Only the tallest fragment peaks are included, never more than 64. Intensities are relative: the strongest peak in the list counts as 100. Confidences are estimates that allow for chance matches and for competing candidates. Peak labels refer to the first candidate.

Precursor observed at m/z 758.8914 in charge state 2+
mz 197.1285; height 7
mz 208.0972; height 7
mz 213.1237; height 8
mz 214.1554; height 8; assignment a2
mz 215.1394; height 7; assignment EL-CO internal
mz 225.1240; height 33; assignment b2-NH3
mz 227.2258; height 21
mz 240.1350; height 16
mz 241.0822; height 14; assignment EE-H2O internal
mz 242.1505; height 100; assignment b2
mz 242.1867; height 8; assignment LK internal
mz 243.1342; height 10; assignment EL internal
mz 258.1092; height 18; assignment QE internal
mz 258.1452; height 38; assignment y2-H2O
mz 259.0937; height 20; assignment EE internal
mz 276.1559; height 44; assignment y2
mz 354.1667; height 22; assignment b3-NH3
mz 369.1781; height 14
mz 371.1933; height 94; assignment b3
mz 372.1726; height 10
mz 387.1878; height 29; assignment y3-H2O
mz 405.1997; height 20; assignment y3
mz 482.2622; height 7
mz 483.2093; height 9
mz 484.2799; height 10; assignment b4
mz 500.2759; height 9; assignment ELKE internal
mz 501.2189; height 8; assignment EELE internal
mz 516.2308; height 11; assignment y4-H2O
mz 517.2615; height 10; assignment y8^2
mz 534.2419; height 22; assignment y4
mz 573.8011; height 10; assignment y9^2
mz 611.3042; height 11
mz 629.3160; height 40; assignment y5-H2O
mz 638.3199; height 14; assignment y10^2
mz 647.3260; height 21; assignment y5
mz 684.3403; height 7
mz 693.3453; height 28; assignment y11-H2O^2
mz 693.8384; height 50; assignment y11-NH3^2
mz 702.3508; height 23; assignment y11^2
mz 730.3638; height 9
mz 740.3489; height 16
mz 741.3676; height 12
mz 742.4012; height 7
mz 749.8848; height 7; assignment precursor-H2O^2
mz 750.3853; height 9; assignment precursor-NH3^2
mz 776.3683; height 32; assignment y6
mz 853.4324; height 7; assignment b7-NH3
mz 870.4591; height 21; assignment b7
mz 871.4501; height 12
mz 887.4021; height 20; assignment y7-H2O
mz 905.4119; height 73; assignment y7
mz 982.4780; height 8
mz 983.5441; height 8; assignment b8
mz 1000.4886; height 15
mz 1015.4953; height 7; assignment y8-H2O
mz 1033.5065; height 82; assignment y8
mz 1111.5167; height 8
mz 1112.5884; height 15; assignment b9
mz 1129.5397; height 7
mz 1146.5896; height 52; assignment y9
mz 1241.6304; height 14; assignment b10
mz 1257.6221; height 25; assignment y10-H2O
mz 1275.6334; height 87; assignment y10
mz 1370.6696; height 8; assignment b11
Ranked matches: {"LQELKEELEEEK": "99%"}
Formula: C65H109N15O26 | Calculated mass: 1515.7668 Da | Backbone bonds with an ion: 11 of 11 | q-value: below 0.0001 | Protein match: Eukaryotic translation initiation factor 4E-binding protein 3-like (eif4ebp3l, Q98TT6) | Location: 88-99 | Measured neutral mass: 1515.768 Da

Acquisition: Sample species: Danio rerio. Proteins were subjected to digestion with trypsin. The fragmentation method was HCD.